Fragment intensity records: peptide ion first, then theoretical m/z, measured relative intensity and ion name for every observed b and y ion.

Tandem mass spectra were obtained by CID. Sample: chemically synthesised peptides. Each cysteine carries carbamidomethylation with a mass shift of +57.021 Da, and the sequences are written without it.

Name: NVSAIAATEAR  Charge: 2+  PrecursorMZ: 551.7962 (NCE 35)
175.119  4 = y1
214.119  22 = b2
246.156  16 = y2
301.151  4 = b3
372.188  9 = b4
375.199  18 = y3
401.725  1 = y8++
445.241  3 = y9++
476.246  25 = y4
485.272  26 = b5
494.775  8 = y10++
547.283  4 = y5
556.309  2 = b6
618.321  46 = y6
627.346  13 = b7
728.394  15 = b8
731.405  30 = y7
802.442  15 = y8
857.436  10 = b9
889.474  100 = y9
928.473  7 = b10

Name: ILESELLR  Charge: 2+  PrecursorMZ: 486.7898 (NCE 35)
175.119  3 = y1
227.175  30 = b2
288.203  6 = y2
356.218  9 = b3
373.706  2 = y6++
401.287  7 = y3
430.248  2 = y7++
443.250  2 = b4
530.330  5 = y4
572.293  3 = b5
617.362  26 = y5
685.377  3 = b6
746.404  100 = y6
798.461  4 = b7
859.488  7 = y7

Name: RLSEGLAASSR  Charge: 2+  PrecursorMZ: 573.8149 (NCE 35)
175.119  9 = y1
262.151  6 = y2
270.192  6 = b2
349.183  6 = y3
357.224  6 = b3
420.220  9 = y4
486.267  69 = b4
491.257  12 = y5
543.289  12 = b5
604.341  6 = y6
656.373  25 = b6
661.363  100 = y7
727.410  47 = b7
790.405  9 = y8
798.447  59 = b8
877.437  50 = y9
885.479  28 = b9
972.511  41 = b10
990.521  62 = y10

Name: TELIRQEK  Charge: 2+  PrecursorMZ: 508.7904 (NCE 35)
147.113  3 = y1
231.098  60 = b2
276.155  3 = y2
337.203  3 = y5++
344.182  28 = b3
393.745  100 = y6++
404.214  4 = y3
435.738  3 = b7++
457.266  3 = b4
458.267  26 = y7++
560.315  41 = y4
613.367  13 = b5
673.399  51 = y5
741.425  13 = b6
786.483  73 = y6
870.468  46 = b7
915.526  2 = y7

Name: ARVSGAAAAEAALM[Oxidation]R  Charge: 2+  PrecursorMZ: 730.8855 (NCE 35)
228.146  5 = b2
322.154  3 = y2
327.214  3 = b3
342.693  1 = b8++
378.212  2 = b9++
414.246  3 = b4
435.238  3 = y3
442.733  12 = b10++
471.267  4 = b5
478.251  10 = b11++
506.276  3 = y4
513.770  55 = b12++
542.305  5 = b6
570.312  4 = b13++
577.313  35 = y5
613.342  8 = b7
617.316  2 = y13++
643.830  4 = b14++
684.379  16 = b8
695.367  3 = y14++
706.355  7 = y6
755.416  10 = b9
777.392  9 = y7
848.429  12 = y8
884.458  100 = b10
919.467  15 = y9
955.496  15 = b11
990.504  5 = y10
1026.533  31 = b12
1047.525  8 = y11
1134.557  12 = y12
1139.617  29 = b13
1233.626  16 = y13
1286.652  16 = b14

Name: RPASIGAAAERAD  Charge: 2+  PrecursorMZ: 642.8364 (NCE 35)
205.082  1 = y2
254.161  6 = b2
325.198  2 = b3
361.183  18 = y3
362.709  3 = b8++
398.227  2 = b9++
412.230  2 = b4
462.749  2 = b10++
490.226  2 = y4
525.314  4 = b5
540.799  100 = b11++
561.263  3 = y5
564.786  3 = y12++
576.318  52 = b12++
582.336  3 = b6
632.300  2 = y6
653.373  7 = b7
703.337  3 = y7
724.410  17 = b8
760.358  12 = y8
795.447  18 = b9
873.442  5 = y9
924.490  37 = b10
960.474  10 = y10
1031.512  14 = y11
1128.564  40 = y12